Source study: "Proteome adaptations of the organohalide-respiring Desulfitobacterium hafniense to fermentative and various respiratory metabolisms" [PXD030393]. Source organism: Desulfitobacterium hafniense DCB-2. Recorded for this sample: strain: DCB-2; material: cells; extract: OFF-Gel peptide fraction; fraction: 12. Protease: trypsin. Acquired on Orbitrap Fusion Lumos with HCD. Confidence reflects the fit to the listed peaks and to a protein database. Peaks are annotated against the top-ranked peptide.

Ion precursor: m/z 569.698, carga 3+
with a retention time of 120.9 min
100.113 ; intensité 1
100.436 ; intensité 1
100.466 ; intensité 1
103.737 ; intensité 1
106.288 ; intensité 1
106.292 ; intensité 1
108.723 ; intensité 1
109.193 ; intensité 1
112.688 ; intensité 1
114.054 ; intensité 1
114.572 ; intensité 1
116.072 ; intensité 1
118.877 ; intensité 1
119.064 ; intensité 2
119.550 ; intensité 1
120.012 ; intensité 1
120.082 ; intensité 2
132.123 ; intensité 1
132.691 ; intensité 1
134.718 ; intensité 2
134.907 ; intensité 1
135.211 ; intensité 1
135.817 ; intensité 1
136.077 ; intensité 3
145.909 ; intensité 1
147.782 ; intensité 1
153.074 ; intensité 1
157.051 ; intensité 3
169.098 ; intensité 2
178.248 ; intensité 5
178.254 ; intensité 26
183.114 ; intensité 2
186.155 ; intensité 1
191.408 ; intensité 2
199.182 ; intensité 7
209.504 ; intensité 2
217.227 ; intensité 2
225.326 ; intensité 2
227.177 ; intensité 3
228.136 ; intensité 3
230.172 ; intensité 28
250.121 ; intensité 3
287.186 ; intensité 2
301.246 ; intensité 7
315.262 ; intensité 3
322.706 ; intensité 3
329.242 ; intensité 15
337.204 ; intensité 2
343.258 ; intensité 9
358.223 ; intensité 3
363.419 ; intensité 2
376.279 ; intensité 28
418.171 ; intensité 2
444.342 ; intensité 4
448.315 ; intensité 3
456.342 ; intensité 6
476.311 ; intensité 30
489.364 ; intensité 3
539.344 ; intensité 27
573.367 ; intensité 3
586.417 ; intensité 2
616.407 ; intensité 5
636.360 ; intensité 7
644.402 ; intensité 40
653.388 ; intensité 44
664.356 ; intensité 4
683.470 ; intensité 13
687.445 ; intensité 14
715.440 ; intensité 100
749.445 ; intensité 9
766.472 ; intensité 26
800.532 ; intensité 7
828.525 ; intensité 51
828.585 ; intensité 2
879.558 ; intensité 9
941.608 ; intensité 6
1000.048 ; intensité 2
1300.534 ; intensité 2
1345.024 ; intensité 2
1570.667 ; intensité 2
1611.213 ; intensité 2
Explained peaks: y1 +K[+229.1629] = 376.279; y2 +Y = 539.344; y3 +N = 653.388; y4 +L = 766.472; y5 +I = 879.558; b1 +[+229.1629]-V = 329.242; b2 +F = 476.311; b3 +P = 573.367; b4 +A = 644.402; b5 +A = 715.440; b6 +I = 828.525; b7 +I = 941.608; y3-NH3 = 636.360; y4-NH3 = 749.445; a1 = 301.246; a2 = 448.315; a4 = 616.407; a5 = 687.445; a6 = 800.532; internal-PA = 169.098; internal-II-CO = 199.182; internal-II = 227.177; internal-LN = 228.136; Imm-F = 120.082; Imm-Y = 136.077; tag ion = 230.172
First choice: [+229.1629]-VFPAAIILNYK[+229.1629] - almost certain, 99%
Molecular formula: C78[13C]8H137N15[15N]2O18
Theoretical neutral mass: 1706.0537 Da
Share of listed intensity explained: 76%
Protein's organism: Desulfitobacterium hafniense
Measured neutral mass: 1706.072 Da
Order not shown by the fragments: none